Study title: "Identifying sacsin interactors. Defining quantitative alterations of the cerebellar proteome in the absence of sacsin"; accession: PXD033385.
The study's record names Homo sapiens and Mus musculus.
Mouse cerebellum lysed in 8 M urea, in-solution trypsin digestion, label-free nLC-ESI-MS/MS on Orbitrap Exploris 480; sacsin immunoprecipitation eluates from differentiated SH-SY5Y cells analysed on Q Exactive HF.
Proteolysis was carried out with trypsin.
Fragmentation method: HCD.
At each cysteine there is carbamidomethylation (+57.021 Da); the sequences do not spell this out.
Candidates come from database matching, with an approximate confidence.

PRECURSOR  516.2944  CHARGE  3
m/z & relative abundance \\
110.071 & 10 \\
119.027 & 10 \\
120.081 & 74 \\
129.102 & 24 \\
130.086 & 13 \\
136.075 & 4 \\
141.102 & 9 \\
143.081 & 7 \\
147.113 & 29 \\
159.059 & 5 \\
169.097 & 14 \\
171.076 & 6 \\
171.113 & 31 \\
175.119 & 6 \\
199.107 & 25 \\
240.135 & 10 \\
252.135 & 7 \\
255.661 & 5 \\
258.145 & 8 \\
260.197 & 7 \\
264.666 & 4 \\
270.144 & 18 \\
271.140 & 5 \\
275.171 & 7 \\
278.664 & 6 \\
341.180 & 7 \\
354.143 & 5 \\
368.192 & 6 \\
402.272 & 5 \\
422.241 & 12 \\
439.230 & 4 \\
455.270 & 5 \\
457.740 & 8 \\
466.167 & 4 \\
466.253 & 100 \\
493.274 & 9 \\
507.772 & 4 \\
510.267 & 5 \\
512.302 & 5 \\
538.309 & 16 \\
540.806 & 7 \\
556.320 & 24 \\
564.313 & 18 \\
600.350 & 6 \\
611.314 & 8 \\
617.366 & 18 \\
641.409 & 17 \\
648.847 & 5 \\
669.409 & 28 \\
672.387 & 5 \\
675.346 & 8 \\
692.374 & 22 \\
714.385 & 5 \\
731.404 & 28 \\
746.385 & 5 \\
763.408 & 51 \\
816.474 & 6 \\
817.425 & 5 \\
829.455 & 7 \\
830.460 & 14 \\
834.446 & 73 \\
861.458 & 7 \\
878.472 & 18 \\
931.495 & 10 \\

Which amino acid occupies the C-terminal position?
Lysine (K).

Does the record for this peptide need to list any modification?
None to report.

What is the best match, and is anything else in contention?
- GRQLTIFNSQAAIK (confidence 99%)

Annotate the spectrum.
120.081 → imm. F
147.113 → y(1)
731.404 → y(7)
669.409 → b(6)
556.320 → b(5)
129.102 → y(1)-H2O
692.374 → b(13)-NH3(2+)
878.472 → y(8)
617.366 → y(6)
641.409 → a(6)
538.309 → b(5)-H2O
130.086 → y(1)-NH3
260.197 → y(2)
816.474 → b(7)
278.664 → b(5)(2+)
455.270 → b(4)
714.385 → y(7)-NH3
271.140 → int QAA
402.272 → y(4)

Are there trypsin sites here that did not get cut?
Total missed: 1 (after R2).

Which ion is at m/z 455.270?
The annotation at m/z 455.270 is b(4), which stands for the first 4 residues (GRQL), charge 1+.